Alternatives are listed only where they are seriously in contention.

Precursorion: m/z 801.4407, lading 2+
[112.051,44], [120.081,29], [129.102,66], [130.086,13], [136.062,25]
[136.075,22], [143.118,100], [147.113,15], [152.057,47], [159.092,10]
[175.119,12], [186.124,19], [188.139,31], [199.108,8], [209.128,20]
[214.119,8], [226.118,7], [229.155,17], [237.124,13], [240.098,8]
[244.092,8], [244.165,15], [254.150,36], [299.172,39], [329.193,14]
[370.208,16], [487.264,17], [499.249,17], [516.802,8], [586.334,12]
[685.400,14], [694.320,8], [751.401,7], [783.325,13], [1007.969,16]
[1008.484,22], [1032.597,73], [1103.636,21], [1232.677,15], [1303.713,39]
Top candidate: [+57.0215]-LQAEAPHIVVGTPGR (0.65); anything else (0.35)
Precursor neutral mass: 1600.867 Da
Peak identities: 143.118 (a1), 175.119 (y1), 199.108 (internal TP), 299.172 (b2), 329.193 (y3), 370.208 (b3), 487.264 (y5), 499.249 (b4), 516.802 (y10²⁺), 586.334 (y6), 685.400 (y7), 1032.597 (y10), 1103.636 (y11), 1232.677 (y12), 1303.713 (y13)

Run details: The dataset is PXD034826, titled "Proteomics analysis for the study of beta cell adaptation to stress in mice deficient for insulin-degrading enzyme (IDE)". Sample origin: Mus musculus. The sample: strain: NOD; material: pancreatic islets. The enzyme used for digestion was trypsin. The data come from timsTOF. The software merged each recognised isotope cluster into one peak at charge 1.